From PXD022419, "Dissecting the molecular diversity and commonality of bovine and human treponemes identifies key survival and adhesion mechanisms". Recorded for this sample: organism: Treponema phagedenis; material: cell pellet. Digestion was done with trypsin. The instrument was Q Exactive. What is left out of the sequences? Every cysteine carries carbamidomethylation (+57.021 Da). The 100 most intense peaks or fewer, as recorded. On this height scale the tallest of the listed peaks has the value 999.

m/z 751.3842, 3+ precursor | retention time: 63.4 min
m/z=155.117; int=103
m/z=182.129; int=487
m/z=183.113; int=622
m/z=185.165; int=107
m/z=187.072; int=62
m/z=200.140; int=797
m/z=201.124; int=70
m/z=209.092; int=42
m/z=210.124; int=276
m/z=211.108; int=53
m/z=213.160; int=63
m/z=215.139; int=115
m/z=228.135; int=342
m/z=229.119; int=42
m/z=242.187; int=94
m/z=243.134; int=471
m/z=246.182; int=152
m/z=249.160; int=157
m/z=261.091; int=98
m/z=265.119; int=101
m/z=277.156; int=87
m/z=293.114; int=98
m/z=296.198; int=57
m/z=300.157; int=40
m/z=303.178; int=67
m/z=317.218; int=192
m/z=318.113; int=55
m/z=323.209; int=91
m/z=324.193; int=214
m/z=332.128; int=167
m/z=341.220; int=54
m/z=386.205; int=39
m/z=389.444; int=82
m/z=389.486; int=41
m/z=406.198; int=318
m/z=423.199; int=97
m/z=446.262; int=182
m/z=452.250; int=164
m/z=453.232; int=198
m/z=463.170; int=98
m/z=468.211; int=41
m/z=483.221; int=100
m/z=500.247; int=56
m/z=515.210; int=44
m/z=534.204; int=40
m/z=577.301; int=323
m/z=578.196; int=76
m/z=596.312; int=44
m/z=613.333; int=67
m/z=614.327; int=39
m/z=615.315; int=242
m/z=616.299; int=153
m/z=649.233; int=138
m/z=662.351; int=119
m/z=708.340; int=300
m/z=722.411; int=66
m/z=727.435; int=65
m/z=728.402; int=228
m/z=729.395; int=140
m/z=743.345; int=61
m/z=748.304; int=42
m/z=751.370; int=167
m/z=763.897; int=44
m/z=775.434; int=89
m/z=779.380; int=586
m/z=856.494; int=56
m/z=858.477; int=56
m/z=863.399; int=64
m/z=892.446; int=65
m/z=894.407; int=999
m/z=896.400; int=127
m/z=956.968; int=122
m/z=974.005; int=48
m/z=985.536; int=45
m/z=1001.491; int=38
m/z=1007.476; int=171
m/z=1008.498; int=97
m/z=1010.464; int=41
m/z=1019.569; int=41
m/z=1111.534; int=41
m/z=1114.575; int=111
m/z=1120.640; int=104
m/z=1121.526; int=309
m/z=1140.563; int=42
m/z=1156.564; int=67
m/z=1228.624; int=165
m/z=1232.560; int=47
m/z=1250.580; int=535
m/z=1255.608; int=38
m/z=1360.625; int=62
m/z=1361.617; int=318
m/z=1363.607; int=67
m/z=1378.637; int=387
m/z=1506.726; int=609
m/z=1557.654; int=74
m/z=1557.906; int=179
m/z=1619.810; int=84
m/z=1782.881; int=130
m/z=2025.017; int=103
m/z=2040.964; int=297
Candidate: QVIEYLKQENIDAMMEAVK
Confidence: 99%
PTMs: none | Molecular formula: C98H162N24O32S2 | Mass error: +3.5 ppm | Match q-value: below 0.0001 | Protein match: Lipoprotein (FUT82_13940, A0A0B7GWM5) | Residues: 183-201 | Measured neutral mass: 2251.131 Da | Order taken from the database: Q1-V2, N10-I11, V18-K19
Marked peaks:
internal VI-CO	185.165
internal DA	187.072
a2	200.140
internal ID-CO	201.124
b2-H2O	210.124
b2-NH3	211.108
internal VI	213.160
internal IE-CO	215.139
b2	228.135
internal ID	229.119
internal LK	242.187
internal IE	243.134
y2	246.182
internal YL-CO	249.160
internal ME	261.091
internal EY-CO	265.119
internal YL	277.156
internal EY	293.114
internal IDA	300.157
y3	317.218
internal DAM	318.113
b3-H2O	323.209
b3-NH3	324.193
internal MEA	332.128
b3	341.220
internal KQE	386.205
internal IEY	406.198
y4	446.262
b4-H2O	452.250
b4-NH3	453.232
internal AMME	463.170
internal KQEN	500.247
y5	577.301
b10-H2O^2	614.327
b5-H2O	615.315
b5-NH3	616.299
y6	708.340
b6-H2O	728.402
b13-H2O^2	763.897
y7	779.380
b7-H2O	856.494
y8	894.407
b8-NH3	985.536
b9-NH3	1114.575
y10	1121.526
b10-NH3	1228.624
y11-H2O	1232.560
y11	1250.580
y12-H2O	1360.625
y12-NH3	1361.617
y12	1378.637
y13	1506.726
y14	1619.810
y15	1782.881
y17	2025.017